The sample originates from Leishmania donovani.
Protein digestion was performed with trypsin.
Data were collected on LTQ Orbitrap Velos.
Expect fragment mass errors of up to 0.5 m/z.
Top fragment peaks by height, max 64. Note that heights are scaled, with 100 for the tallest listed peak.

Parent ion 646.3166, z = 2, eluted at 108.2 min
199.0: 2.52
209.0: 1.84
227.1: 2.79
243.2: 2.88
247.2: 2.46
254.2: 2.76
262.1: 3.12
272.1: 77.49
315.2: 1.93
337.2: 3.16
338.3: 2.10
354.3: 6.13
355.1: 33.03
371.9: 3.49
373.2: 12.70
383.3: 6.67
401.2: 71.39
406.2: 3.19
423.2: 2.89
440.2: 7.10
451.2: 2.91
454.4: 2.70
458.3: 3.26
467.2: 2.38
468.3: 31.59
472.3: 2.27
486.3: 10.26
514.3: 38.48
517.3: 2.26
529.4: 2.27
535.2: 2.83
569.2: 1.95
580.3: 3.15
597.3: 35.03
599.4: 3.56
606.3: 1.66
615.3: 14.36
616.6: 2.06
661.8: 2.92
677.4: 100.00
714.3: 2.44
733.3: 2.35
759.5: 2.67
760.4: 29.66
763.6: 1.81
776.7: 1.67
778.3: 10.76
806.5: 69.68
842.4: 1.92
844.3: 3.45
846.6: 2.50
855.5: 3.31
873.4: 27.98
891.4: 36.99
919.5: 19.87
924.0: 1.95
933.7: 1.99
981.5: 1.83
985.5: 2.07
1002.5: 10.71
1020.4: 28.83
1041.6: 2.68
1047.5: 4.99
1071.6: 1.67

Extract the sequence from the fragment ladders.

With a charge of 2+, the precursor at m/z 646.3166 amounts to 1290.619 Da as a neutral molecule.

Start at 19.018 (water plus a proton) and follow the y series from the C-terminus:
y2 272.1: +253.1 = a gap consistent with P + R
y3 401.2: +129.1 = E
y4 514.3: +113.1 = L/I
y5 677.4: +163.1 = Y
y6 806.5: +129.1 = E
y7 919.5: +113.0 = L/I
y8 1047.5: +128.0 = K/Q
Spacing between the final y ion and MH+: 244.1 = a gap consistent with D + E, or F + P, or L/I + M, or M(+15.99) + P

Starting from a proton (1.007), the b series reads from the N-terminus:
b? 373.2: +372.2 = a mass that would fit W + W
b? 486.3: +113.1 = L/I
b? 615.3: +129.0 = E
b? 778.3: +163.0 = Y
b? 891.4: +113.1 = L/I
b? 1020.4: +129.0 = E
Difference between MH+ less water and the last b ion: 253.2 = a gap consistent with P + R

Result: {244.1}(K/Q)LEYLE{253.1}, incomplete where a mass is shown. L = Leu or Ile.

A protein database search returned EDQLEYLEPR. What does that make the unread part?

244.1: ED, 244.070 by calculation
253.1: PR, 253.154 by calculation
Whole peptide: calculated 1290.609 Da, measured 1290.619.

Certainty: 99%
Ions assigned:
b2-H2O 227.1
y2-H2O 254.2
y2 272.1
b3-H2O 355.1
b3 373.2
y3-H2O 383.3
y3 401.2
a4 458.3
b4-H2O 468.3
b4 486.3
y4 514.3
b5-H2O 597.3
b5 615.3
y5 677.4
b6-H2O 760.4
b6 778.3
y6 806.5
b7-H2O 873.4
b7 891.4
y7 919.5
b8-H2O 1002.5
b8 1020.4
y8 1047.5